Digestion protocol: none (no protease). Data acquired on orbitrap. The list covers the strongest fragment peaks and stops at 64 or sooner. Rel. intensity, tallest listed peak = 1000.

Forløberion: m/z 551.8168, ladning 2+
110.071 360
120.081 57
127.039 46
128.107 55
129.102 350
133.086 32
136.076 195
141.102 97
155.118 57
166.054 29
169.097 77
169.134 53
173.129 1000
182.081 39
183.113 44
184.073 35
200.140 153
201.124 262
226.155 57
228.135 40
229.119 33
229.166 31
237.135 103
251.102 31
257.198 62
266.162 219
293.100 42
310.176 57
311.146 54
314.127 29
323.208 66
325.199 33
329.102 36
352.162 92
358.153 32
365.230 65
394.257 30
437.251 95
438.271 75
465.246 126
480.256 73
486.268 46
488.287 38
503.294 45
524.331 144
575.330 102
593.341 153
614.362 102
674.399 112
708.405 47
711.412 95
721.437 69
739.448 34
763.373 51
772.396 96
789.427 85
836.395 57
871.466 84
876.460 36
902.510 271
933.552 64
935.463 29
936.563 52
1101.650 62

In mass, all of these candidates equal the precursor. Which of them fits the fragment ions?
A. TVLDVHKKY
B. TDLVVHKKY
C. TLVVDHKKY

A
Matching the b and y ions to the spectrum gives 8 for A, 5 for B and 5 for C.

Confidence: 0.99
Peak labels: 173.129 (a(2)+) | 110.071 (Imm-H) | 902.510 (y(7)+) | 201.124 (b(2)+) | 266.162 (int(HK)) | 136.076 (Imm-Y) | 465.246 (int(LDVH)) | 674.399 (y(5)+) | 237.135 (int(VH)) | 575.330 (y(4)+) | 772.396 (y(6)-NH3+) | 352.162 (int(DVH)) | 789.427 (y(6)+) | 438.271 (y(3)+) | 480.256 (int(DVHK)) | 365.230 (int(VHK)) | 257.198 (int(KK)) | 310.176 (y(2)+) | 183.113 (b(2)-H2O+) | 182.081 (y(1)+) | 229.119 (int(LD)) | 394.257 (int(HKK))